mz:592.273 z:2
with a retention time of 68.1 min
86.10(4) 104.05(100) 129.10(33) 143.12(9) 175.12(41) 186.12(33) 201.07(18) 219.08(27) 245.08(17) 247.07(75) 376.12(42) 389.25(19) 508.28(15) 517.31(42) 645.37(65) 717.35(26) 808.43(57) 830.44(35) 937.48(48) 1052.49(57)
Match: MDEYQQTIR [very strong, 99%]
Modifications: none
Chemical formula: C49H78N14O18S
Explained intensity: 78%
Order taken from the database: T7-I8
Peak labels: {"86.10": "imm. L/I", "104.05": "imm. M", "175.12": "y1", "219.08": "a2", "245.08": "DE internal", "247.07": "b2", "376.12": "b3", "389.25": "y3", "517.31": "y4", "645.37": "y5", "808.43": "y6", "937.48": "y7", "1052.49": "y8"}

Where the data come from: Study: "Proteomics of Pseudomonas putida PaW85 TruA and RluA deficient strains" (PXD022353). This one is from Pseudomonas putida KT2440. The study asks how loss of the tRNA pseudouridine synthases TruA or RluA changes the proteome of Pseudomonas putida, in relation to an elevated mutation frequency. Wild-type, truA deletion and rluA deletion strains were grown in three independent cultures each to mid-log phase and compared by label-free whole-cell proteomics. Recorded for this sample: strain: PaW85 (KT2440 isogenic); material: whole cells; genotype: rluA deletion; medium: M9 glucose + casamino acids; time: mid-log phase. Proteins were cut into peptides with trypsin. Instrument | LTQ Orbitrap XL.